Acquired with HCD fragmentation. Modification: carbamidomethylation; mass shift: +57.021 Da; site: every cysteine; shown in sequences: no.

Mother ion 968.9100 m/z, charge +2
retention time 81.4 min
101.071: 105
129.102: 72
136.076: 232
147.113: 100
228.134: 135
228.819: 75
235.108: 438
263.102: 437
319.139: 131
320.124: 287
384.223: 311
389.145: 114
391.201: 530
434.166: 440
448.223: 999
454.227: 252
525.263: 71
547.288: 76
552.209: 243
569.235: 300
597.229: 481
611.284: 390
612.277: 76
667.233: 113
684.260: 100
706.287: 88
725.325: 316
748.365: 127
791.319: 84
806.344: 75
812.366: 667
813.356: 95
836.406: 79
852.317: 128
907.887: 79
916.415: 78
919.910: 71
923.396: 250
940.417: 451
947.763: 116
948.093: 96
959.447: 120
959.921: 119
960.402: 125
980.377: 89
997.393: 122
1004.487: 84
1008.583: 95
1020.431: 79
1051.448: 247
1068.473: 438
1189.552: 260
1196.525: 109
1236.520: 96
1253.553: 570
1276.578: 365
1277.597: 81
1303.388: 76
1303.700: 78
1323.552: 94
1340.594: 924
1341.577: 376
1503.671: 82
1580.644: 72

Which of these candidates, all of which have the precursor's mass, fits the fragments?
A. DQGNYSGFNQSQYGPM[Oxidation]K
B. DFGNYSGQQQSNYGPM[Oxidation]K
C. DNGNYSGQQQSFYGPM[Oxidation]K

DFGNYSGQQQSNYGPM[Oxidation]K (B).

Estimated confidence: 99%
Ion assignments: 101.071 = immonium Q | 129.102 = y1-H2O+ | 136.076 = immonium Y | 147.113 = y1+ | 235.108 = a2+ | 263.102 = b2+ | 319.139 = int(FGN) | 320.124 = b3+ | 384.223 = y4-CH4SO+ | 391.201 = y3+ | 434.166 = b4+ | 448.223 = y4+ | 547.288 = y5-CH4SO+ | 569.235 = a5+ | 597.229 = b5+ | 611.284 = y5+ | 667.233 = b6-NH3+ | 684.260 = b6+ | 725.325 = y6+ | 748.365 = y7-CH4SO+ | 812.366 = y7+ | 852.317 = b8-NH3+ | 923.396 = y8-NH3+ | 940.417 = y8+ | 960.402 = p-NH3++ | 980.377 = b9-NH3+ | 997.393 = b9+ | 1051.448 = y9-NH3+ | 1068.473 = y9+ | 1189.552 = y11-CH4SO+ | 1196.525 = y10+ | 1236.520 = y11-NH3+ | 1253.553 = y11+ | 1323.552 = y12-NH3+ | 1340.594 = y12+ | 1503.671 = y13+